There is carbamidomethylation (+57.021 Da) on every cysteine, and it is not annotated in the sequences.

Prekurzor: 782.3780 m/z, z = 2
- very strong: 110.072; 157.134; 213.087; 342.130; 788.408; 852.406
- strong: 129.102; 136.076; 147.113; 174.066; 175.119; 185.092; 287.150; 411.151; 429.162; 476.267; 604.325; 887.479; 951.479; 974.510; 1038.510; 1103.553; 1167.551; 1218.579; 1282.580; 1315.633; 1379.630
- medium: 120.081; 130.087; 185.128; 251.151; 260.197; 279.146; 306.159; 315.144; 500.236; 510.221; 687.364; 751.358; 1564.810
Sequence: ALPDESVTM(+15.99)QGLMR (confident)
PTMs: oxidation on M9 | Intensity explained: 62% | Measured neutral mass: 1562.741 Da
Peak assignments:
m/z 175.119: y1
m/z 306.159: y2
m/z 476.267: y4
m/z 604.325: y5
m/z 751.358: y6
m/z 852.406: y7
m/z 951.479: y8
m/z 1038.510: y9
m/z 1167.551: y10
m/z 1282.580: y11
m/z 1379.630: y12
m/z 185.128: b2
m/z 687.364: y6-CH4SO
m/z 788.408: y7-CH4SO
m/z 887.479: y8-CH4SO
m/z 974.510: y9-CH4SO
m/z 1103.553: y10-CH4SO
m/z 1218.579: y11-CH4SO
m/z 1315.633: y12-CH4SO
m/z 157.134: a2
m/z 342.130: int PDE
m/z 429.162: int PDES

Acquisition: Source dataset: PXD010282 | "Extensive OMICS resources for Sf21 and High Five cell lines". The study's record names Spodoptera frugiperda and Trichoplusia ni. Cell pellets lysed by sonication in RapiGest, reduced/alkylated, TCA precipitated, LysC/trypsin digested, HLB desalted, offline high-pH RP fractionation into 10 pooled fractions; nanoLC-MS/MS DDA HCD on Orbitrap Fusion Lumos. Conditions of this sample: strain: Sf21; material: cells; extract: tryptic peptides, high pH reversed-phase prefractionated; method: MaxQuant Andromeda peak list, HCD FTMS. Digestion enzyme: trypsin. These are deconvoluted peaks, so an ion of higher charge, the precursor included, can appear at its 1+ m/z.